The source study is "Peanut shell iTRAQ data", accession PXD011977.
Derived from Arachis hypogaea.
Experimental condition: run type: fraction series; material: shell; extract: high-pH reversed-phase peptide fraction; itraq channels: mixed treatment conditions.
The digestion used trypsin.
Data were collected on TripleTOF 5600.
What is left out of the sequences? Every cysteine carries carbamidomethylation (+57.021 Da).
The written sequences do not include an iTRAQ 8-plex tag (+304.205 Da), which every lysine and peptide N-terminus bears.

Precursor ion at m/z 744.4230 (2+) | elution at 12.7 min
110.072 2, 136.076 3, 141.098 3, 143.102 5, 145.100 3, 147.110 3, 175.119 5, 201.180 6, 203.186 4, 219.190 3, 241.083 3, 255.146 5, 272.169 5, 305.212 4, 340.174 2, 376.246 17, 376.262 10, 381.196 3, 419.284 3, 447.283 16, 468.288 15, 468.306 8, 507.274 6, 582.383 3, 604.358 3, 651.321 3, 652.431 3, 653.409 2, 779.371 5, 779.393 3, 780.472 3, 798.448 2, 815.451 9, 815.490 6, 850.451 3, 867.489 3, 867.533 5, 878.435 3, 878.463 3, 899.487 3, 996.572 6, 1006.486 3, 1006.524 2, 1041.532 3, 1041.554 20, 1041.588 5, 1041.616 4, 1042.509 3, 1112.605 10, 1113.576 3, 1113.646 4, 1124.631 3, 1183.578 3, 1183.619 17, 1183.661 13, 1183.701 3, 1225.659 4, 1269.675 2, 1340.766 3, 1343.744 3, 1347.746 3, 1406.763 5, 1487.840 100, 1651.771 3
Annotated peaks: y1+ = 175.119, whole tag = 305.212, b1+ = 376.246, a2+ = 419.284, b2+ = 447.283, y7-NH3+ = 798.448, y7+ = 815.451, b6+ = 899.487, y9+ = 1041.554, y10+ = 1112.605, parent+ = 1487.840
Best match: AAPEPEITISR
Posterior probability: 0.99
Formula: C58[13C]7H110N17[15N]O21; Calculated monoisotopic mass: 1486.8298 Da; Share of listed intensity explained: 45%; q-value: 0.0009; Order taken from the database: P3-E4, P5-E6, I7-S10